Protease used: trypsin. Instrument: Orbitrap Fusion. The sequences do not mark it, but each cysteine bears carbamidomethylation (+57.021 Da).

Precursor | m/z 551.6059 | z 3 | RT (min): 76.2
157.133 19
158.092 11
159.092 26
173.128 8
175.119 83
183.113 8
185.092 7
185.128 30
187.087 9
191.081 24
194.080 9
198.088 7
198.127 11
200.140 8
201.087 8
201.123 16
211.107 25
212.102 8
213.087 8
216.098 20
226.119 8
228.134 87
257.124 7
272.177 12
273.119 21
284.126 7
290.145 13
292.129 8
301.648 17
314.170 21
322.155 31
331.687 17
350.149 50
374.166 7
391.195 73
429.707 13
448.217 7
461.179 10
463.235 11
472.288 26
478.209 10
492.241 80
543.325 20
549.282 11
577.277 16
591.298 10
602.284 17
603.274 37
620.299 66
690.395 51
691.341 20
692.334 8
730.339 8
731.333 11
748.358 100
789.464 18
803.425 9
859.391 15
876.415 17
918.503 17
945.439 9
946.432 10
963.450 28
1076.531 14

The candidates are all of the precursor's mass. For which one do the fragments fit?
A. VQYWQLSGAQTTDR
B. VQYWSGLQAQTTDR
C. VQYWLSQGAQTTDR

Answer: C, VQYWLSQGAQTTDR.

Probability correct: 99%
Assignments:
748.358 → y7+
228.134 → b2+
175.119 → y1+
492.241 → y4+
391.195 → b3+
620.299 → y5+
350.149 → int(YW)
603.274 → y5-NH3+
322.155 → int(YW-CO)
963.450 → y9+
159.092 → immonium W
211.107 → b2-NH3+
273.119 → y2-NH3+
216.098 → int(SQ)
691.341 → y6+
602.284 → y5-H2O+
301.648 → y5-H2O++
876.415 → y8+
577.277 → b4+
201.123 → int(LS)
859.391 → y8-NH3+
1076.531 → y10+
290.145 → y2+
429.707 → y8-H2O++
463.235 → int(YWL)
158.092 → y1-NH3+
731.333 → y7-NH3+
549.282 → a4+
478.209 → int(QYW)
945.439 → b8-NH3+
173.128 → int(LS-CO)
183.113 → int(LS-H2O)
200.140 → a2+
292.129 → int(QY)
257.124 → int(QGA)
374.166 → b3-NH3+
198.088 → int(SQ-H2O)